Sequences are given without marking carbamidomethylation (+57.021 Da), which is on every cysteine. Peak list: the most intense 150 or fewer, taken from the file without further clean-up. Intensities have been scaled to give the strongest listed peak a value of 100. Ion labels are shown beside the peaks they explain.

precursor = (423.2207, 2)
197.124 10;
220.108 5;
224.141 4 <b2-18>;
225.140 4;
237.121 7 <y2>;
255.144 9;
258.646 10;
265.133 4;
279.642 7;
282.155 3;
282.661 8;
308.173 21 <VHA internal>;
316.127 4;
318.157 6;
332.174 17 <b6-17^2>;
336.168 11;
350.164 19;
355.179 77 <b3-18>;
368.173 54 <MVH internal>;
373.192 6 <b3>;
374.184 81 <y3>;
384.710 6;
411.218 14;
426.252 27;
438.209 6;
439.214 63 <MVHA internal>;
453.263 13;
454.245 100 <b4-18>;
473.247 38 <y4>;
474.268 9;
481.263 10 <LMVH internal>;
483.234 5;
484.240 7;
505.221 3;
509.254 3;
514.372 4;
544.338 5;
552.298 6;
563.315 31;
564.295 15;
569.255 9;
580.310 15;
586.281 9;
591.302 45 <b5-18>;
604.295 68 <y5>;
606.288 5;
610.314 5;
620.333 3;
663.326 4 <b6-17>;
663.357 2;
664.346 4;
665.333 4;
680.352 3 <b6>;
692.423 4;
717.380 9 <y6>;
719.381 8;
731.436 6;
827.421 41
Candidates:
1) QLMVHAF (0.99)
Modified residues: none
Molecular formula: C39H60N10O9S
Monoisotopic mass: 844.4265 Da
From protein: Dual specificity mitogen-activated protein kinase kinase 1 (MAP2K1, Q02750)

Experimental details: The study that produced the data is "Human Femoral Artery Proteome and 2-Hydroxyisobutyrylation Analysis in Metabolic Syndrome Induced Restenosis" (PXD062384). This one is from Homo sapiens. The peptides come from proteins digested with trypsin. Instrument = timsTOF Pro. Fragment m/z values are singly charged equivalents where a charge could be assigned, and as recorded otherwise.